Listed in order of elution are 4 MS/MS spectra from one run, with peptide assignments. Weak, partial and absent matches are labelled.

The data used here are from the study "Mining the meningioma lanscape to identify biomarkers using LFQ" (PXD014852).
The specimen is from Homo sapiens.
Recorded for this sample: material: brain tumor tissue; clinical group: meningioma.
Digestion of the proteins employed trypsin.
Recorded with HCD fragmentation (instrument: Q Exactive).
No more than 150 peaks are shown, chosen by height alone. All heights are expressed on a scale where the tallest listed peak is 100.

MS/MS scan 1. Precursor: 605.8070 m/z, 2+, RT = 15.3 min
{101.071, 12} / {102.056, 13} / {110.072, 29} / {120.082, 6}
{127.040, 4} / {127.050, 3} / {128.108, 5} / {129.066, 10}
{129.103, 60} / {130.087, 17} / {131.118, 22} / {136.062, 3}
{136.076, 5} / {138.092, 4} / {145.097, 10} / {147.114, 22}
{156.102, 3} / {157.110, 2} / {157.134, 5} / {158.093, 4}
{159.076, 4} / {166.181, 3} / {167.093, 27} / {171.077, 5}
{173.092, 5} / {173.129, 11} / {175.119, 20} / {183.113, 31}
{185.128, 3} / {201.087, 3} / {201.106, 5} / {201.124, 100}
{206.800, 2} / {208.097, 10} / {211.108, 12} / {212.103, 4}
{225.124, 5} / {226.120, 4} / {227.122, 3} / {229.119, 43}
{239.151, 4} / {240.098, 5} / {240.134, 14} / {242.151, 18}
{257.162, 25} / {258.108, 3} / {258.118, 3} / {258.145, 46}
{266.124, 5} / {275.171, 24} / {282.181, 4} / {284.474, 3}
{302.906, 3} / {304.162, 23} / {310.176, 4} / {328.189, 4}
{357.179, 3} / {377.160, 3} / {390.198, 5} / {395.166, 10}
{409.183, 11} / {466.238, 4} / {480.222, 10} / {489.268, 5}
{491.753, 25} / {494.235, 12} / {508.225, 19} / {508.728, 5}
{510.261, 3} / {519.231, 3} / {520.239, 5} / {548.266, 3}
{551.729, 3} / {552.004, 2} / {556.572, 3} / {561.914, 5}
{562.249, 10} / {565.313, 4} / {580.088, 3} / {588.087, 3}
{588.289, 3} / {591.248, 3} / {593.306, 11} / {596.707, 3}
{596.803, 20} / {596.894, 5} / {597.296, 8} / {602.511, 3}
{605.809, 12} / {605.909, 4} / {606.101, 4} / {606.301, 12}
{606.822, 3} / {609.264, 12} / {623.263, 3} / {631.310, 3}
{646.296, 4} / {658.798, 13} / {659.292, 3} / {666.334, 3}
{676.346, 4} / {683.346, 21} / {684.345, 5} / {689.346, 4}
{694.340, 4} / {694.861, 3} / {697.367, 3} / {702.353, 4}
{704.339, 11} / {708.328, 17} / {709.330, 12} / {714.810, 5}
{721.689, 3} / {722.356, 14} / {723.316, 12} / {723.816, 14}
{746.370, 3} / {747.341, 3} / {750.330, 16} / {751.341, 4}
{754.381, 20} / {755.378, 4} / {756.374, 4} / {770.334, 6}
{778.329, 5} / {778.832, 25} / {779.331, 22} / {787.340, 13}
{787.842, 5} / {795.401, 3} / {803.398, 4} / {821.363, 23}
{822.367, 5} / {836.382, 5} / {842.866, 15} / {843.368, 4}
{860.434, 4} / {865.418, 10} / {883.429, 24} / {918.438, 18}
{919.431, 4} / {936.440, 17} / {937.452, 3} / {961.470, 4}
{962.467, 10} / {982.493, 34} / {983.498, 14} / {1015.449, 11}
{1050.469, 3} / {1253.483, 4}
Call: EVVEAH(+57.02)VDQK
Certainty: 75%
Assigned peaks: 101.07 immonium Q | 102.06 a(1)+ | 110.07 immonium H | 129.10 y(1)-H2O+ | 130.09 y(1)-NH3+ | 147.11 y(1)+ | 173.09 int EA-CO | 201.09 int EA | 201.12 a(2)+ | 211.11 b(2)-H2O+ | 229.12 b(2)+ | 257.16 y(2)-H2O+ | 258.15 y(2)-NH3+ | 266.12 int AH(+57.02) | 275.17 y(2)+ | 310.18 b(3)-H2O+ | 328.19 b(3)+ | 377.16 int EAH(+57.02)-H2O | 390.20 y(3)+ | 395.17 int EAH(+57.02) | 409.18 int H(+57.02)VD | 480.22 int AH(+57.02)VD | 489.27 y(4)+ | 491.75 y(8)++ | 494.24 int VEAH(+57.02) | 510.26 b(5)-H2O+ | 596.80 prec-H2O++ | 597.30 prec-NH3++ | 605.81 prec++ | 666.33 y(5)-NH3+ | 683.35 y(5)+ | 684.35 y(5)+ isotope | 704.34 b(6)-H2O+ | 722.36 b(6)+ | 754.38 y(6)+ | 755.38 y(6)+ isotope | 803.40 b(7)-H2O+ | 865.42 y(7)-H2O+ | 883.43 y(7)+ | 918.44 b(8)-H2O+ | 936.44 b(8)+ | 982.49 y(8)+ | 983.50 y(8)+ isotope

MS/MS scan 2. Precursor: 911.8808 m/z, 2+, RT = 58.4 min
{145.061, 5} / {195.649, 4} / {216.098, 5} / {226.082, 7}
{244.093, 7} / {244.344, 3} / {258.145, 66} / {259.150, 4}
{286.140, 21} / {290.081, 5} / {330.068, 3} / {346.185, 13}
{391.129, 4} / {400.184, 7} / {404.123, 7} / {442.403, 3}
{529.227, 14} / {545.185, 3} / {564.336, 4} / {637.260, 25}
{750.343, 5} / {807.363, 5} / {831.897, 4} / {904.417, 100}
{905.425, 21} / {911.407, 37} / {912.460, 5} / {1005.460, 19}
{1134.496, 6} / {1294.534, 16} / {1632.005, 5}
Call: (+57.02)-DINEC(+57.02)ETPGIC(+57.02)MNGR
Certainty: 70%
Assigned peaks: 145.06 a(1)+ | 216.10 int NE-CO | 226.08 int NE-H2O | 244.09 int NE | 258.15 a(2)+ | 259.15 a(2)+ isotope | 286.14 b(2)+ | 290.08 int EC(+57.02) | 346.19 y(3)+ | 391.13 int C(+57.02)ET | 400.18 b(3)+ | 404.12 int NEC(+57.02) | 529.23 b(4)+ | 637.26 y(5)+ | 750.34 y(6)+ | 807.36 y(7)+ | 904.42 y(8)+ | 905.43 y(8)+ isotope | 1005.46 y(9)+ | 1134.50 y(10)+ | 1294.53 y(11)+

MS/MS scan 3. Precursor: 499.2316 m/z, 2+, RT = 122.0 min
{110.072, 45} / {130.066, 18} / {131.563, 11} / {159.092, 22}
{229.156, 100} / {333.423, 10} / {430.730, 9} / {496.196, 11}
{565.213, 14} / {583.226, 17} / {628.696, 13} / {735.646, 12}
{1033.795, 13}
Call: DGWHSWPI
Certainty: 80%
Assigned peaks: 110.07 immonium H | 159.09 immonium W | 229.16 y(2)+ | 496.20 b(4)+ | 565.21 b(5)-H2O+ | 583.23 b(5)+

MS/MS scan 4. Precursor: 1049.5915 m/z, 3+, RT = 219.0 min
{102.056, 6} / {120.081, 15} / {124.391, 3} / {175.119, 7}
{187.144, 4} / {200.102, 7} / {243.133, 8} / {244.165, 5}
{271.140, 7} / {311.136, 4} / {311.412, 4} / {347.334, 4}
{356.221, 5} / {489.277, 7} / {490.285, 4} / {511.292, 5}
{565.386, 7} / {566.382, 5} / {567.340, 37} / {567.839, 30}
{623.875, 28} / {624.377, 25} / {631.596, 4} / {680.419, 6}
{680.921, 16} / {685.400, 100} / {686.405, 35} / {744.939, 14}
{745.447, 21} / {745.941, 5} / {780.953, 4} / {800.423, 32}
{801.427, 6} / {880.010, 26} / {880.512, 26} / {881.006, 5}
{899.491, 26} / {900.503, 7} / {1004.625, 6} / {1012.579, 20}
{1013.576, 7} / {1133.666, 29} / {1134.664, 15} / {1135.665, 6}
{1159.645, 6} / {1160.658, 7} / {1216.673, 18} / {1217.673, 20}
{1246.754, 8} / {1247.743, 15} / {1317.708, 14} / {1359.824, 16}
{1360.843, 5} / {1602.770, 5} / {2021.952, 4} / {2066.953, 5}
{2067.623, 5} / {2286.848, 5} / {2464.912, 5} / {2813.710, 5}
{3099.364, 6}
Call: (+26.02)-IGLVRPGTALELLEAQAATGFIVDPVSNLR
Certainty: 65%
Assigned peaks: 102.06 immonium E | 120.08 immonium F | 175.12 y(1)+ | 200.10 int AQ | 243.13 int LE | 271.14 int AQA | 356.22 int LEL | 489.28 y(4)+ | 490.29 y(4)+ isotope | 565.39 b(5)+ | 567.34 b(11)++ | 567.84 b(11)++ isotope | 623.88 b(12)++ | 624.38 b(12)++ isotope | 680.42 b(13)++ | 685.40 y(6)+ | 686.41 y(6)+ isotope | 744.94 b(14)++ | 745.45 b(14)++ isotope | 800.42 y(7)+ | 801.43 y(7)+ isotope | 880.01 b(17)++ | 880.51 b(17)++ isotope | 881.01 b(17)++ 2nd isotope | 899.49 y(8)+ | 1004.63 b(10)+ | 1012.58 y(9)+ | 1013.58 y(9)+ isotope | 1133.67 b(11)+ | 1134.66 b(11)+ isotope | 1135.67 b(11)+ 2nd isotope | 1159.65 y(10)+ | 1160.66 y(10)+ isotope | 1216.67 y(11)+ | 1217.67 y(11)+ isotope | 1246.75 b(12)+ | 1317.71 y(12)+ | 1359.82 b(13)+